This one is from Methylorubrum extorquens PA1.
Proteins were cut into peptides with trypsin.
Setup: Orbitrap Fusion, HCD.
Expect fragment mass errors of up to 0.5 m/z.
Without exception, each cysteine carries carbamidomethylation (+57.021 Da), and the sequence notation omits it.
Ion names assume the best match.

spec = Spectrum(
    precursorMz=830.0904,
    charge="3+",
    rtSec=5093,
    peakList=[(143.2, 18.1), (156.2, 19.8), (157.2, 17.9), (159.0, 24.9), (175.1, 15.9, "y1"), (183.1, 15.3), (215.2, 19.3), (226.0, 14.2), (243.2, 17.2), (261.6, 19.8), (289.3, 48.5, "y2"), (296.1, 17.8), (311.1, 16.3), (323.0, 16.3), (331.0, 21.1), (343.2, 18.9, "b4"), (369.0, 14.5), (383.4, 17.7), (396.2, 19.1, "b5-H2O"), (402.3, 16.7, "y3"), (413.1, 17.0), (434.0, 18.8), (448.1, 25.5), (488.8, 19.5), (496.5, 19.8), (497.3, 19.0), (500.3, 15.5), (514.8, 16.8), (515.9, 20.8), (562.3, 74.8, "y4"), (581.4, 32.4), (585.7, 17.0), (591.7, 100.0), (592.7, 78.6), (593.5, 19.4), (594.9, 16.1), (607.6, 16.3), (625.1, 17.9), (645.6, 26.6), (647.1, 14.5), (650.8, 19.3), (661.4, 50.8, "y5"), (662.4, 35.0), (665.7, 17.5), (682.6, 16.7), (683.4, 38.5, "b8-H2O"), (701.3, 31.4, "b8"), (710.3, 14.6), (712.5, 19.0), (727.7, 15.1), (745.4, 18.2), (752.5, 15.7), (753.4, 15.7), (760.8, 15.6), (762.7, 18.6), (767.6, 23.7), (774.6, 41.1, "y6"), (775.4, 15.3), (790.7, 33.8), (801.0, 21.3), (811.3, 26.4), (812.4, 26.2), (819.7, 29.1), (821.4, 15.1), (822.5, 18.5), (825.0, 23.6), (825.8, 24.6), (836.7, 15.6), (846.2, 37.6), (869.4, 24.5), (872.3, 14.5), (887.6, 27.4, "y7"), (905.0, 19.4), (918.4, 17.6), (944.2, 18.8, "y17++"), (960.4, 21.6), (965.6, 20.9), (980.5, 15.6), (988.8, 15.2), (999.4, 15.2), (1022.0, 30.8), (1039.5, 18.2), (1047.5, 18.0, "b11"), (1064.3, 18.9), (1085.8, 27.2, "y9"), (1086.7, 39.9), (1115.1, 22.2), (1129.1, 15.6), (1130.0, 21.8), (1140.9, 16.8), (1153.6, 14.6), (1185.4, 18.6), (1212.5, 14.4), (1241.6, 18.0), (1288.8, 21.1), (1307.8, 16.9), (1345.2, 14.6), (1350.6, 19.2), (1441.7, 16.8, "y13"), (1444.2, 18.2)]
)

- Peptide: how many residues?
  Residues: 24.

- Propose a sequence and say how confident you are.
  #1 AGLTATSVCSVSDGPPTLLVCLNR: near certain